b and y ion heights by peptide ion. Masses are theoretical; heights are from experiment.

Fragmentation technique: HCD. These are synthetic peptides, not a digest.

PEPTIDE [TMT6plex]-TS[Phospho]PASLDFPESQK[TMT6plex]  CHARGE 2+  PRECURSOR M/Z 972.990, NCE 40
331.218 | 400 (b1)
376.276 | 1000 (y1)
498.216 | 100 (b2)
504.334 | 220 (y2)
591.366 | 500 (y3)
666.306 | 40 (b4)
720.409 | 70 (y4)
817.462 | 760 (y5)
964.530 | 370 (y6)
981.449 | 40 (b7)
1079.557 | 80 (y7)
1192.641 | 30 (y8)
1279.673 | 50 (y9)
1447.763 | 70 (y11)

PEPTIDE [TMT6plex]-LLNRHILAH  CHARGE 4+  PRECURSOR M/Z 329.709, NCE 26
156.077 | 1000 (y1)
227.114 | 440 (y2)
227.145 | 60 (y4^2)
288.519 | 80 (b5^3)
295.674 | 30 (y5^2)
340.198 | 410 (y3)
343.254 | 580 (b1)
363.745 | 770 (b4^2)
373.725 | 30 (y6^2)
430.746 | 110 (y7^2)
432.274 | 740 (b5^2)
453.282 | 90 (y4)
456.338 | 140 (b2)
487.288 | 50 (y8^2)
488.816 | 170 (b6^2)
545.358 | 20 (b7^2)
570.381 | 100 (b3)
726.482 | 210 (b4)
863.541 | 10 (b5)

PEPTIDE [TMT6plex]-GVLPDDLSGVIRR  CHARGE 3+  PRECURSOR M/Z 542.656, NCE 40
175.119 | 130 (y1)
222.656 | 10 (y3^2)
272.190 | 20 (y4^2)
287.192 | 250 (b1)
300.701 | 50 (y5^2)
331.220 | 20 (y2)
344.217 | 110 (y6^2)
386.260 | 1000 (b2)
400.759 | 840 (y7^2)
444.304 | 50 (y3)
458.272 | 420 (y8^2)
564.312 | 210 (y10^2)
600.394 | 30 (y5)
620.854 | 280 (y11^2)
670.388 | 220 (y12^2)
687.426 | 60 (y6)
800.510 | 70 (y7)
826.451 | 60 (b6)
1127.617 | 20 (y10)
1240.701 | 20 (y11)

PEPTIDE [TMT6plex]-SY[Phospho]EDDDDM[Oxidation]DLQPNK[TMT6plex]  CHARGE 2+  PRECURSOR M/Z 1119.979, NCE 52
317.202 | 1000 (b1)
376.276 | 640 (y1)
490.319 | 320 (y2)
560.232 | 180 (b2)
587.371 | 710 (y3)
689.274 | 160 (b3)
804.301 | 340 (b4)
919.328 | 180 (b5)
1034.355 | 110 (b6)
1149.382 | 80 (b7)

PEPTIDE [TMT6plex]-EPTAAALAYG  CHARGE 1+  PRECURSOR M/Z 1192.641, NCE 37
239.103 | 20 (y2)
359.213 | 1000 (b1)
456.266 | 110 (b2)
557.313 | 300 (b3)
628.350 | 630 (b4)
699.387 | 910 (b5)
770.425 | 840 (b6)
883.509 | 320 (b7)
954.546 | 130 (b8)

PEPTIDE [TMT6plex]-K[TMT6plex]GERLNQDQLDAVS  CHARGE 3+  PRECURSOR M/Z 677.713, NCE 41
106.050 | 54 (y1)
205.118 | 95 (y2)
294.218 | 14 (b1^2)
387.250 | 54 (b3^2)
465.300 | 81 (b4^2)
521.842 | 27 (b5^2)
578.864 | 81 (b6^2)
587.428 | 14 (b1)
642.893 | 95 (b7^2)
700.407 | 1000 (b8^2)
764.436 | 297 (b9^2)
773.492 | 27 (b3)
820.978 | 68 (b10^2)
878.491 | 486 (b11^2)
914.010 | 27 (b12^2)

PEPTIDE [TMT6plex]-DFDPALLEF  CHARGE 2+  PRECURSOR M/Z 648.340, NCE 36
166.086 | 120 (y1)
295.129 | 10 (y2)
345.197 | 40 (b1)
492.266 | 50 (b2)
607.292 | 710 (b3)
704.345 | 100 (b4)
775.382 | 1000 (b5)
888.466 | 590 (b6)
1001.551 | 50 (b7)

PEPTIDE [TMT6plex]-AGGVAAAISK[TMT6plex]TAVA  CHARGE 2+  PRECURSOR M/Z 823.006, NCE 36
301.207 | 439 (b1)
358.229 | 220 (b2)
415.250 | 428 (b3)
514.319 | 439 (b4)
585.356 | 527 (b5)
642.906 | 385 (b10^2)
656.393 | 352 (b6)
693.429 | 561 (b11^2)
718.466 | 132 (y5)
727.430 | 583 (b7)
728.948 | 1000 (b12^2)
778.482 | 626 (b13^2)
805.498 | 517 (y6)
840.514 | 330 (b8)
918.582 | 165 (y7)
927.546 | 231 (b9)
989.619 | 143 (y8)
1131.693 | 220 (y10)

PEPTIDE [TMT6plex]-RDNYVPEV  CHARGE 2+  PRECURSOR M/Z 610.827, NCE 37
118.086 | 54 (y1)
247.129 | 125 (y2)
344.182 | 1000 (y3)
386.271 | 89 (b1)
389.706 | 804 (b4^2)
439.240 | 804 (b5^2)
443.250 | 36 (y4)
487.766 | 268 (b6^2)
501.298 | 107 (b2)
552.288 | 322 (b7^2)
615.341 | 125 (b3)
778.405 | 625 (b4)
877.473 | 786 (b5)
1103.568 | 36 (b7)